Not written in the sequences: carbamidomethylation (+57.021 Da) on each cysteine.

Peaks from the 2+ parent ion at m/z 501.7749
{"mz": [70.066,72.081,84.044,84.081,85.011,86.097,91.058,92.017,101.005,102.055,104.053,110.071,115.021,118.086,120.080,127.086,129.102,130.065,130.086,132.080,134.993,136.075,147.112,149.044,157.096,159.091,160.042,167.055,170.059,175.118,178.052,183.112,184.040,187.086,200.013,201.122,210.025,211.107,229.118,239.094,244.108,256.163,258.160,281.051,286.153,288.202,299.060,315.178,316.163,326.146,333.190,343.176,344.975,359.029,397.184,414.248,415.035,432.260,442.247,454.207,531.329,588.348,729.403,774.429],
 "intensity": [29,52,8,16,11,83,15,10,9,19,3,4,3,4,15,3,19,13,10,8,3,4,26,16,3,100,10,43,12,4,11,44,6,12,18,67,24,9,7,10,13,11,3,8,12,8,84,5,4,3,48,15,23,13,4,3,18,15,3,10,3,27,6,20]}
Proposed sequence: EVWGVVWK 99%
PTMs: none
Molecular formula: C50H71N11O11
Calculated mass: 1001.5335 Da
Error: +1.8 ppm
Matched intensity: 45%
Bonds covered: 6 of 7
From protein: Gamma-glutamylcyclotransferase (GGCT, O75223)
Protein's organism: Homo sapiens
Neutral mass: 1001.535 Da
Termini: one end was not made by the enzyme
Fragment assignments: immonium V at 72.081; immonium E-H2O at 84.044; immonium K-NH3 at 84.081; a1 at 102.055; y1-H2O at 129.102; y1-NH3 at 130.086; y1 at 147.112; immonium W at 159.091; a2 at 201.122; b2-H2O at 211.107; b2 at 229.118; int GVV at 256.163; y2-H2O at 315.178; y2-NH3 at 316.163; y2 at 333.190; int VWG at 343.176; b3-H2O at 397.184; y3-H2O at 414.248; y3 at 432.260; int VWGV at 442.247; b4-H2O at 454.207; y4 at 531.329; y5 at 588.348; y6 at 774.429

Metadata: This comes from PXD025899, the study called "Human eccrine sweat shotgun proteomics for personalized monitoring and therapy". The sample originates from Homo sapiens. Conditions of this sample: material: eccrine sweat; clinical group: healthy. The digestion used trypsin. The mass spectrometer used for acquisition was Q Exactive Plus. Fragment m/z values are singly charged equivalents where a charge could be assigned, and as recorded otherwise.